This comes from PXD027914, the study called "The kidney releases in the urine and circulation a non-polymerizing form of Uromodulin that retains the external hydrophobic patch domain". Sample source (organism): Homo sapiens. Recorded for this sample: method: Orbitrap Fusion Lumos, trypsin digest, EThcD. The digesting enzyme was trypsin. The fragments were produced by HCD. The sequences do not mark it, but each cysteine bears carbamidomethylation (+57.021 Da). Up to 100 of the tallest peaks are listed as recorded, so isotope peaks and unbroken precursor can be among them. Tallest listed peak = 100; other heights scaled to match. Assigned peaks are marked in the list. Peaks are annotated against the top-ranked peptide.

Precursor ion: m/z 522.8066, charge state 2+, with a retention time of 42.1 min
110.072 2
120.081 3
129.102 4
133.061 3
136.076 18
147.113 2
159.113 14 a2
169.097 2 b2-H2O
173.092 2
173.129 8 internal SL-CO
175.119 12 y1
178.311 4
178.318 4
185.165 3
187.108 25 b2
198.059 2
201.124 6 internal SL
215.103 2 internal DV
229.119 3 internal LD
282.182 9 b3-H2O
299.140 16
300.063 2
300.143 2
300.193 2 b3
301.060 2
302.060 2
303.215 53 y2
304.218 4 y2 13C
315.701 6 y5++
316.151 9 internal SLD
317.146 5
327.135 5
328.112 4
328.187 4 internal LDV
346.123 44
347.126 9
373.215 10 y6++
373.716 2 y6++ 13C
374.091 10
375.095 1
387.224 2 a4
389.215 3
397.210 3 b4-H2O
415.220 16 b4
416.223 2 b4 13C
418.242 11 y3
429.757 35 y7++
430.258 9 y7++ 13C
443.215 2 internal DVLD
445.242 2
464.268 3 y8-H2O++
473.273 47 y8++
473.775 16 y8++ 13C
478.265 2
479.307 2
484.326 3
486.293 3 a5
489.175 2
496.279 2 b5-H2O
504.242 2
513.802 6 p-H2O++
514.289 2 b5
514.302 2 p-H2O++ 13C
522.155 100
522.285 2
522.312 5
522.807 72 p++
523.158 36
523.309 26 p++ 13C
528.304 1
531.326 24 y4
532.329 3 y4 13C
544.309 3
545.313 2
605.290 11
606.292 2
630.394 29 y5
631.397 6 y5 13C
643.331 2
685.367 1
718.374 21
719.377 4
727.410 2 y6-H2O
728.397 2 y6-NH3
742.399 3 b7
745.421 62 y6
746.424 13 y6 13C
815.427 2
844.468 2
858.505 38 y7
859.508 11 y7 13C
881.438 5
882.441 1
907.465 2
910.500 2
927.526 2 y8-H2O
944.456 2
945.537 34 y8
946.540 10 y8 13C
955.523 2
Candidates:
- VSLDVLDKR | 99%
Molecular formula: C45H81N13O15
Calculated monoisotopic mass: 1043.5975 Da
Precursor mass error: +1.1 ppm
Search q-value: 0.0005
Taxon: Homo sapiens
Order taken from the database: none